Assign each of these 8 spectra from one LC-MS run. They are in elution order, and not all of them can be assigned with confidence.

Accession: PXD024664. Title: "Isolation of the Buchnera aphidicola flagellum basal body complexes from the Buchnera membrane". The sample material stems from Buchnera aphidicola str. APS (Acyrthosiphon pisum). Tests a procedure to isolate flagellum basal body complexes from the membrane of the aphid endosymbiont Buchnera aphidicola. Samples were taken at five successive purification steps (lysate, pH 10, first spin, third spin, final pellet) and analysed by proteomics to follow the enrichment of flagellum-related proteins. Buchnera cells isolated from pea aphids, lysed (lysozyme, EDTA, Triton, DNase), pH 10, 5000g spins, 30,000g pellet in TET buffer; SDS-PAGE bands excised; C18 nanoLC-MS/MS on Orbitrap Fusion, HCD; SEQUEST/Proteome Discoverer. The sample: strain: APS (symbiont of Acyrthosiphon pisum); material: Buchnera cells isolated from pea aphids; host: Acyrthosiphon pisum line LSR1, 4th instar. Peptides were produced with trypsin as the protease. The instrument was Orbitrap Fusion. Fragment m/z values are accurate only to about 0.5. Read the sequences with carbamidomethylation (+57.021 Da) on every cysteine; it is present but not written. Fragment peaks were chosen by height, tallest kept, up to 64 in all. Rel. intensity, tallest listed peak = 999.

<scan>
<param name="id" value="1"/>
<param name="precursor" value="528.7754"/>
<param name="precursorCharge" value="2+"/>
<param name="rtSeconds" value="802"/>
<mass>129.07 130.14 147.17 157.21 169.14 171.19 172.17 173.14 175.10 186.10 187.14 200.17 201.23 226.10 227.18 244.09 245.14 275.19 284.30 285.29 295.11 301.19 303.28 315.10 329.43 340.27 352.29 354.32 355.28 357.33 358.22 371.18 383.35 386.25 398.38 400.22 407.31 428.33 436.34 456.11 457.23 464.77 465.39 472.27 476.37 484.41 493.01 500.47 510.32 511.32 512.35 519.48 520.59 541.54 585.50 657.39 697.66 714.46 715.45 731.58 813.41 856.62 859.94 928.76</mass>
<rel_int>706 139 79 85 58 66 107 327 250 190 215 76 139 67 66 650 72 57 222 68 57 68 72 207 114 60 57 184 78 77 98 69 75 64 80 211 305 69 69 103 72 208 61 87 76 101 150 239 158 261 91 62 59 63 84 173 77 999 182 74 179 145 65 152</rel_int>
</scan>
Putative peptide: not identified

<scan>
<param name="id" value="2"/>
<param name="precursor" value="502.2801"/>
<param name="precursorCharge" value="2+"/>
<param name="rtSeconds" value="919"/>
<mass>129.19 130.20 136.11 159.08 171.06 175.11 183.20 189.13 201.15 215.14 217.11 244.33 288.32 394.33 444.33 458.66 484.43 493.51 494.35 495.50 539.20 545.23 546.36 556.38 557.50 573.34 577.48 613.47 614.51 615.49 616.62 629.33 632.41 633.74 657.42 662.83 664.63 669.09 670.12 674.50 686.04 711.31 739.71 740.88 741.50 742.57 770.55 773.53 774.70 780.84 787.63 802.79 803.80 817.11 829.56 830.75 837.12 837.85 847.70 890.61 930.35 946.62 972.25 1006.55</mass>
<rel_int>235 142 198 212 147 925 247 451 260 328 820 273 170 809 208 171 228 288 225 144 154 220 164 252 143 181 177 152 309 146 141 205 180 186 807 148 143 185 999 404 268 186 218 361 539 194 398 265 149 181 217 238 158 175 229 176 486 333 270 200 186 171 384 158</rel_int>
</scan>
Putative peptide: SEITELRR
Confidence: 90%
Mods: none; Monoisotopic mass: 1002.5458 Da; Order not shown by the fragments: S1-E2, L6-R7
Explained peaks: 175.11 (y1), 189.13 (a2), 217.11 (b2), 394.33 (y6++), 444.33 (y3), 493.51 (precursor-H2O++), 556.38 (y4-NH3), 573.34 (y4), 674.50 (y5), 787.63 (y6), 829.56 (b7)

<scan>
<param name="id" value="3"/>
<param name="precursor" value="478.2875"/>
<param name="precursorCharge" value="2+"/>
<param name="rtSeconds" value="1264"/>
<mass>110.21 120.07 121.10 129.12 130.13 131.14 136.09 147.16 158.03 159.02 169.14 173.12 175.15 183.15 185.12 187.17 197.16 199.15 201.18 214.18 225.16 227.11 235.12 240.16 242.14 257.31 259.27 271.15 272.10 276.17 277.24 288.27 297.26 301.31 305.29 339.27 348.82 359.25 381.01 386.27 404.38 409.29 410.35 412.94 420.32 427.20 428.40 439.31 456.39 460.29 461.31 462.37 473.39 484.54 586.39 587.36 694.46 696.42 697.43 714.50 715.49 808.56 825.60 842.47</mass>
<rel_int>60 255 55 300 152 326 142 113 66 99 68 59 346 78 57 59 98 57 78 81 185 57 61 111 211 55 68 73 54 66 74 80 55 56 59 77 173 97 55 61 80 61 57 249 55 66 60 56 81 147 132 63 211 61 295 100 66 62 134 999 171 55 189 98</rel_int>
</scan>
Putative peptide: KIKNNNPK
Confidence: 60%
Explained peaks: 129.12 (y1-H2O), 147.16 (y1), 214.18 (a2), 225.16 (b2-NH3), 227.11 (y2-NH3), 242.14 (b2), 456.39 (a4), 484.54 (b4), 586.39 (y5), 587.36 (y5 isotope), 694.46 (b6-H2O), 697.43 (y6-NH3), 714.50 (y6), 715.49 (y6 isotope)

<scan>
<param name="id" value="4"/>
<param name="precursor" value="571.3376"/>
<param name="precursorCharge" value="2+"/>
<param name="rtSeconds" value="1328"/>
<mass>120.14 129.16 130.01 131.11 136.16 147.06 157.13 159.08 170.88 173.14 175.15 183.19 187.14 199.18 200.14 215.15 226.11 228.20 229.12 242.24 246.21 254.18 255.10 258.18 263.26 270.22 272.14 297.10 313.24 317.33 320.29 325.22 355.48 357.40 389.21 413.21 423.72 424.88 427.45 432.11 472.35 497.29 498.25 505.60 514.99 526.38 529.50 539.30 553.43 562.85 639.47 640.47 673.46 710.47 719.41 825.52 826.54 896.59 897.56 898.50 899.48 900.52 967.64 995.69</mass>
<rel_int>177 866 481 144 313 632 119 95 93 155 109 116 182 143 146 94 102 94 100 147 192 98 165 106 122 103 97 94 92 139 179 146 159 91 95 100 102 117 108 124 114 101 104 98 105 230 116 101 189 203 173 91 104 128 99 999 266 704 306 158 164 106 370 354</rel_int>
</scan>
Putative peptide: DPGSRAKIAVK
Confidence: 65%
Explained peaks: 129.16 (y1-H2O), 147.06 (y1), 228.20 (y2-H2O), 242.24 (a3), 246.21 (y2), 270.22 (b3), 317.33 (y3), 825.52 (b8), 826.54 (b8 isotope), 896.59 (b9), 897.56 (b9 isotope), 995.69 (b10)

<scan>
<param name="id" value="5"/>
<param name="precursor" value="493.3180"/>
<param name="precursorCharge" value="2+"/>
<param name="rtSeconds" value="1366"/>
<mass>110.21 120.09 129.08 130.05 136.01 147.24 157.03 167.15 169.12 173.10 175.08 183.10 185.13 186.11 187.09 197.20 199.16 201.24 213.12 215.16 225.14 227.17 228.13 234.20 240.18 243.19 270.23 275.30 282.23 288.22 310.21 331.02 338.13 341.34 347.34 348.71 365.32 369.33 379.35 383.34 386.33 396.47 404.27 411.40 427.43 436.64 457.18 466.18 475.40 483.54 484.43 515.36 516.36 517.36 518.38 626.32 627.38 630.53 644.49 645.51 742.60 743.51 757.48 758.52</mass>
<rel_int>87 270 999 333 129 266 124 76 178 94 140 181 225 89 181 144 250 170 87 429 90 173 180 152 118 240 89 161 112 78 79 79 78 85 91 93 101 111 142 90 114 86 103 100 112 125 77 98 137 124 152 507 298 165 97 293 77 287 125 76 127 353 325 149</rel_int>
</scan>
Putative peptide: EIILLEKK
Confidence: 98%
Mods: none; Monoisotopic mass: 984.6219 Da; Order not shown by the fragments: E1-I2
Explained peaks: 129.08 (y1-H2O), 147.24 (y1), 215.16 (a2), 225.14 (b2-H2O), 243.19 (b2), 275.30 (y2), 338.13 (b3-H2O), 386.33 (y3-H2O), 404.27 (y3), 484.43 (precursor-H2O++), 517.36 (y4), 630.53 (y5), 743.51 (y6)

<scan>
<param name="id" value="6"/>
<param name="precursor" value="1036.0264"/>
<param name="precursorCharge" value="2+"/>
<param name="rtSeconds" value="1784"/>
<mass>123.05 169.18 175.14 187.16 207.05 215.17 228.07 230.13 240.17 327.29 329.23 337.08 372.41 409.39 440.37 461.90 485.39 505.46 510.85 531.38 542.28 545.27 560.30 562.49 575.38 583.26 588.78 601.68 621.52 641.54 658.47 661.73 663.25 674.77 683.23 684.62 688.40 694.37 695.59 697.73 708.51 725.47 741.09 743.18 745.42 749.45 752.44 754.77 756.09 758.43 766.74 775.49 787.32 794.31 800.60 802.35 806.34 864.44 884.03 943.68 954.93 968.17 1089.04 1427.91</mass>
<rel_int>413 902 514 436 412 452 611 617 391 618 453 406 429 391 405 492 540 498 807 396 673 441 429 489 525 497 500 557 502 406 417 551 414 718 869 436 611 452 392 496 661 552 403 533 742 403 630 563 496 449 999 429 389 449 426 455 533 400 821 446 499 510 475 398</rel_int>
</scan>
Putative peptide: not identified

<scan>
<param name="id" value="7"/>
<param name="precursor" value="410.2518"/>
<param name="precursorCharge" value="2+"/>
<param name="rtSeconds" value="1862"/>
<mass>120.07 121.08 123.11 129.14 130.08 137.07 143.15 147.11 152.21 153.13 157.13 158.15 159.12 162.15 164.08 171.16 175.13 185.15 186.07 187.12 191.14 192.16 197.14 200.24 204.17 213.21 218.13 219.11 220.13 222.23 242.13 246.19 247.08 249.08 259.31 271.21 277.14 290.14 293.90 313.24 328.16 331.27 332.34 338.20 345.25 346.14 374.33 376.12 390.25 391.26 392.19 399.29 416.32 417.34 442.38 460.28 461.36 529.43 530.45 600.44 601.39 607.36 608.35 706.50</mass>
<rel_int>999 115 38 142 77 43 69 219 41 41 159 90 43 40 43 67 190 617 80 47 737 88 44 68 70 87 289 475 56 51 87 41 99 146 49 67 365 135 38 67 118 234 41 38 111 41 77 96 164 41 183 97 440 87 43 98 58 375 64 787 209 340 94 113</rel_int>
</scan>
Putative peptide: IVFELAK
Confidence: 98%
Mods: none; Monoisotopic mass: 818.4902 Da; Order not shown by the fragments: none
Explained peaks: 120.07 (imm. F), 129.14 (y1-H2O), 147.11 (y1), 185.15 (a2), 200.24 (y2-H2O), 213.21 (b2), 218.13 (y2), 313.24 (y3-H2O), 331.27 (y3), 460.28 (y4), 607.36 (y5), 608.35 (y5 isotope), 706.50 (y6)

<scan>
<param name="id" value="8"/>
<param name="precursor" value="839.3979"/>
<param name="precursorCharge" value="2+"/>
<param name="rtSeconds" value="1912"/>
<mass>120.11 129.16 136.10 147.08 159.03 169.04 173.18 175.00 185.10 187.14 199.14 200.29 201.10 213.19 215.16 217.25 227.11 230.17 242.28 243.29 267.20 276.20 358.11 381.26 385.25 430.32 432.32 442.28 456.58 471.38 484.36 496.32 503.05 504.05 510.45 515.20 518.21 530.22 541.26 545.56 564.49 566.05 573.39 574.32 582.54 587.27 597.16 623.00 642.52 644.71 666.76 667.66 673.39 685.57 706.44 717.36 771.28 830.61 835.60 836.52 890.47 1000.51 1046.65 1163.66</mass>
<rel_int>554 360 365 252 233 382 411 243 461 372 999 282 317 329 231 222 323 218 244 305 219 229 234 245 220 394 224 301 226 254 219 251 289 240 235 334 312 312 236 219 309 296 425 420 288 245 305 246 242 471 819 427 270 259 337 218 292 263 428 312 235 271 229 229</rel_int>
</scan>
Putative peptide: unassigned